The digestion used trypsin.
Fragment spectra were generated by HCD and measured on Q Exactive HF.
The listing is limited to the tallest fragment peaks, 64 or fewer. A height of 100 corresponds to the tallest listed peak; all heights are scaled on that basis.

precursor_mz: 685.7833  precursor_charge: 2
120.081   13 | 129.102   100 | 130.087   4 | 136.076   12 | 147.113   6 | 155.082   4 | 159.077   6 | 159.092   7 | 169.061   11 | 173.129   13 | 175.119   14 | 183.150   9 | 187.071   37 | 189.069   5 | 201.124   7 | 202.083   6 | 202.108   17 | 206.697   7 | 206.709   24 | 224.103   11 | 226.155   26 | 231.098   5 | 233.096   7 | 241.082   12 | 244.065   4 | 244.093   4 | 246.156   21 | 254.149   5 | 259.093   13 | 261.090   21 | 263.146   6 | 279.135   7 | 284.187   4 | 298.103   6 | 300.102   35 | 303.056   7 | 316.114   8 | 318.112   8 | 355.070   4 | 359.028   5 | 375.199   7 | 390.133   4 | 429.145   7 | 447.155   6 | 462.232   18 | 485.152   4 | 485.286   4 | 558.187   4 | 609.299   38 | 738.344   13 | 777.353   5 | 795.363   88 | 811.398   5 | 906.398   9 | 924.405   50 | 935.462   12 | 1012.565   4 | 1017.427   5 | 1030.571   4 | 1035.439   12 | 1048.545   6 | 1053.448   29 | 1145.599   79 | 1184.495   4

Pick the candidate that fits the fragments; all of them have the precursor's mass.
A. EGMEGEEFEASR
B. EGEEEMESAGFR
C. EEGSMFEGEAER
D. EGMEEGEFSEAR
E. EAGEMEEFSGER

Answer D: EGMEEGEFSEAR. Count the b and y ions that match: 10 for A, 4 for B, 4 for C, 13 for D and 1 for E.

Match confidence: high
Fragment matches: {"120.081": "F immonium", "159.077": "a2", "169.061": "b2-H2O", "175.119": "y1", "187.071": "b2", "189.069": "internal GM", "231.098": "internal EE-CO", "233.096": "internal ME-CO", "241.082": "internal EE-H2O", "246.156": "y2", "259.093": "internal EE", "261.090": "internal ME", "298.103": "internal EEG-H2O", "300.102": "b3-H2O", "316.114": "internal EEG", "318.112": "b3", "375.199": "y3", "390.133": "internal MEE", "429.145": "b4-H2O", "447.155": "b4", "462.232": "y4", "558.187": "b5-H2O", "609.299": "y5", "738.344": "y6", "777.353": "y7-H2O", "795.363": "y7", "906.398": "y8-H2O", "924.405": "y8", "1035.439": "y9-H2O", "1053.448": "y9", "1184.495": "y10"}